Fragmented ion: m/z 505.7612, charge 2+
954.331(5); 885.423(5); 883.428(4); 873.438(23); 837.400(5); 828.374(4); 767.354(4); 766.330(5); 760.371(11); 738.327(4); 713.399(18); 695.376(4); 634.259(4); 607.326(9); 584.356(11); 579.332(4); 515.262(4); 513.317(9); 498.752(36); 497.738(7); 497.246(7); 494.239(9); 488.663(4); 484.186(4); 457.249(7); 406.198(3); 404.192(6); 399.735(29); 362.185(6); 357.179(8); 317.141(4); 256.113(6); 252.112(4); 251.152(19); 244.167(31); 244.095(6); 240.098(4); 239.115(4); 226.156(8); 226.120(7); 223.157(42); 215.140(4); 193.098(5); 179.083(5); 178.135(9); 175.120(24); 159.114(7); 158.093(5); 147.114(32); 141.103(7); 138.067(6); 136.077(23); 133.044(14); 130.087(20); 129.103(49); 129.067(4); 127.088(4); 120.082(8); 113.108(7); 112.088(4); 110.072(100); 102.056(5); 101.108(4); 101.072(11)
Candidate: HIENLC(+57.02)PK - 0.99
Chemical formula: C43H71N13O13S | Calculated monoisotopic mass: 1009.5015 Da | Mass error: +6.3 ppm | Share of listed intensity explained: 52% | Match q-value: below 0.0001 | Protein's organism: Candida albicans | Precursor neutral mass: 1009.508 Da | Stretches of unproven order: H1-I2, E3-N4
Peaks accounted for:
y1	147.114
y2	244.167
y6	760.371
b2	251.152
b4	494.239
b5	607.326
b6	767.354
y1-H2O	129.103
y1-NH3	130.087
y2-H2O	226.156
b3-H2O	362.185
a2	223.157
a5	579.332
parent-NH3^2+	497.246
int EN	244.095
int IEN	357.179
Imm-K	101.108
Imm-E	102.056
Imm-H	110.072
Imm-C(cam)	133.044

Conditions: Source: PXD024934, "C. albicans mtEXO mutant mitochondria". Organism(s): Candida albicans. The sample: material: isolated mitochondria; extract: FASP trypsin digest. Protein digestion was performed with trypsin. Acquisition details: instrument LTQ Orbitrap Elite, fragmentation HCD.